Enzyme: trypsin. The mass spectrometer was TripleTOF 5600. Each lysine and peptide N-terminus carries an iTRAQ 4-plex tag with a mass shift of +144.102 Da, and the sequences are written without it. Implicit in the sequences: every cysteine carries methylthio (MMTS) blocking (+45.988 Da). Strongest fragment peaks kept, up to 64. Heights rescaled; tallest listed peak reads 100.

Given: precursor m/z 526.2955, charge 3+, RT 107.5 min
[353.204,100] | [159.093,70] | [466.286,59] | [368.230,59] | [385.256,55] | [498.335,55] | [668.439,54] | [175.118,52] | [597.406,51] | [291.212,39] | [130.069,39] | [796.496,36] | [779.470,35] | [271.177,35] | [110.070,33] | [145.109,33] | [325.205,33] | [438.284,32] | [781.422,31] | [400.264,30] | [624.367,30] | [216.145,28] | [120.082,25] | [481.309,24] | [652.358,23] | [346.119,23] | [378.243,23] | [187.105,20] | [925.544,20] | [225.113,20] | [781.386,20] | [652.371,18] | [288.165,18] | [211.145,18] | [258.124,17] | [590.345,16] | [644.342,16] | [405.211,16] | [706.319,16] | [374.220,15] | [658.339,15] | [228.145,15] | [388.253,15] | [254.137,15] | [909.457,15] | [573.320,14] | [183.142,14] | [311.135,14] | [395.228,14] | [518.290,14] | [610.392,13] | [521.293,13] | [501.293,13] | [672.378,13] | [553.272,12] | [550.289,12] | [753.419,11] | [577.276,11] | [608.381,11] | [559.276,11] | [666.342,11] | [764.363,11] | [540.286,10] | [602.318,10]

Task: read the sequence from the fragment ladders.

Precursor neutral mass is 1575.865 Da (m/z 526.2955, charge state 3+).

Reading from the C-terminal end, the y series starts at water plus a proton (19.018):
y1 175.118: +156.100 = R
y3 385.256: +210.138 = a gap that could be L/I + P
y4 498.335: +113.079 = L/I
y5 597.406: +99.071 = V
y6 668.439: +71.033 = A
y7 796.496: +128.057 = Q
y8 925.544: +129.048 = E
Last y -> MH+ (whole peptide): 651.33 = a gap (residues unknown)

The b ladder begins at 1.007 (a proton) and is read from the N-terminus:
b1 216.145: +215.138 = A with the terminal +144.10
b2 353.204: +137.059 = H
b3 466.286: +113.082 = L/I
b4 652.371: +186.085 = W
b5 781.422: +129.051 = E

Reading, N- to C-terminus: AHLWEQAVL[210.138 Da]R (unresolved stretches are given as masses). L stands for leucine or isoleucine, which have the same mass.

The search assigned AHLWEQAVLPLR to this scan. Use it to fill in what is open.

Gap 210.138 -> PL (210.137)
Its calculated mass is 1575.901 Da, and the precursor gives 1575.865.

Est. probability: 0.90
Annotation: 353.20 = b2, 159.09 = immonium W, 466.29 = b3, 368.23 = y3-NH3, 385.26 = y3, 498.34 = y4, 668.44 = y6, 175.12 = y1, 597.41 = y5, 796.50 = y7, 779.47 = y7-NH3, 271.18 = y2-NH3, 110.07 = immonium H, 145.11 = intact tag, 325.21 = a2, 438.28 = a3, 781.42 = b5, 624.37 = a4, 216.15 = b1, 481.31 = y4-NH3, 925.54 = y8, 652.37 = b4, 211.15 = int(LP), 909.46 = b6, 672.38 = y11-H2O++, 540.29 = b8++